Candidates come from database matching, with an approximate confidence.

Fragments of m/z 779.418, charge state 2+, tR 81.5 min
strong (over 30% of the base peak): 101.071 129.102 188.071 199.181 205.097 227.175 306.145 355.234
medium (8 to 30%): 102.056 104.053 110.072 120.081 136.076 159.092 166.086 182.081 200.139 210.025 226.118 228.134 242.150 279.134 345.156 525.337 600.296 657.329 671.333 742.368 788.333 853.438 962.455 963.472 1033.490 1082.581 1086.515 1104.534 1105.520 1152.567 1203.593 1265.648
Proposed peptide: IIQVAAKDNEIGTW [0.99]
Theoretical neutral mass: 1556.8199 Da | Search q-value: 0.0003 | Protein: Ciliary neurotrophic factor receptor subunit alpha (CNTFR, P26992) | Order not shown by the fragments: K7-E10, I11-G12
Fragment ions: 205.097 y(1); 355.234 b(3); 199.181 a(2); 101.071 immonium Q; 306.145 y(2); 227.175 b(2); 159.092 immonium W; 345.156 y(3)-H2O; 1082.581 b(10); 228.134 internal QV; 200.139 internal AK; 1104.534 y(10); 242.150 internal IQ; 1033.490 y(9); 1203.593 y(11); 657.329 y(12)-H2O^2; 102.056 immonium E; 1086.515 y(10)-H2O; 962.455 y(8); 525.337 b(5)

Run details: The sample was obtained from Homo sapiens. Recorded for this sample: material: prefrontal cortex, sarkosyl-insoluble filament extract; clinical group: FTLD-TDP type C; extract: sarkosyl-insoluble, chymotrypsin digest; fraction: 3. The digest was prepared with chymotrypsin. Recorded with HCD fragmentation (instrument: Q Exactive Plus).